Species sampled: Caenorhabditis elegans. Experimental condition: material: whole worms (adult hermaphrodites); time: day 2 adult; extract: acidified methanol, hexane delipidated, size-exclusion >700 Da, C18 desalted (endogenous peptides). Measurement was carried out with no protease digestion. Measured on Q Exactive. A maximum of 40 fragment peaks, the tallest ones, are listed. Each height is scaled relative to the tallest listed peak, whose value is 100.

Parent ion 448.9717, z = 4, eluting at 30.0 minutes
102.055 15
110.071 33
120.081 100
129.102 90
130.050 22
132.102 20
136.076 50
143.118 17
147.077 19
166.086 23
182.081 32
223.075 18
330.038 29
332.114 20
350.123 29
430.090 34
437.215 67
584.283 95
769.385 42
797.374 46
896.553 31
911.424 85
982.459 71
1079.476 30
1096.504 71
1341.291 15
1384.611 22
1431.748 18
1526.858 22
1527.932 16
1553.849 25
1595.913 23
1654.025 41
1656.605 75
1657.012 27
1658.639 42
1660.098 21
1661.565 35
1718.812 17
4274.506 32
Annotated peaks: 437.215 (y(3)), 584.283 (y(4)), 797.374 (b(8)), 911.424 (b(9)), 982.459 (b(10)), 1096.504 (b(11)), 1718.812 (y(15)-NH3), 1079.476 (b(11)-NH3), 769.385 (a(8)), 110.071 (immonium H), 120.081 (immonium F)
Putative IDs: {"GGGRAFNHNANLFRFD": "high"}
Mods: none | Calculated mass: 1791.8553 Da | Error: +1.3 ppm | Bonds covered: 6 of 15 | Protein match: Neuropeptide-Like Protein (nlp-9, H2KZL2) | Order taken from the database: G1-H8, R14-D16